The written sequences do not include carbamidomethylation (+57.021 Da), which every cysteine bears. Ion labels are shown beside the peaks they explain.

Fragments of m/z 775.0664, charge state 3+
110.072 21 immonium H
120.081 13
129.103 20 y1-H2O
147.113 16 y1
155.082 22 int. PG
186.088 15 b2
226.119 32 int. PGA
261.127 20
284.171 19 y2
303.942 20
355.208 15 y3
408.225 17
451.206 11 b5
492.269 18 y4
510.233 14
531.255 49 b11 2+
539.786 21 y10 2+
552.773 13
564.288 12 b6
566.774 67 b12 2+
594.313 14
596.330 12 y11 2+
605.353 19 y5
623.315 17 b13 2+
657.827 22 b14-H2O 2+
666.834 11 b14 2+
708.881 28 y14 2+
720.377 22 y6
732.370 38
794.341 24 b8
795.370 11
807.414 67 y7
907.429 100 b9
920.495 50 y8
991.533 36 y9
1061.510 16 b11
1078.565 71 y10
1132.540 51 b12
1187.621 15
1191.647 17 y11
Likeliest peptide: NAAGHLDDLPGALSALSDLHAHK, probability 0.99
Modified residues: none | Elemental formula: C100H159N31O33 | Theoretical neutral mass: 2322.1717 Da | Cleavages seen: 17 of 22 | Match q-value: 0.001 | Peptide ends: one end was not made by the enzyme

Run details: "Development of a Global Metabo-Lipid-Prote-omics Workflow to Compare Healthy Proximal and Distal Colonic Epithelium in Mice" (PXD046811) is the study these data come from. This sample is of Mus musculus origin. Experimental condition: genotype: wild type; health: healthy. Digestion protease: trypsin. MS instrument: Q Exactive HF-X | fragmentation: HCD.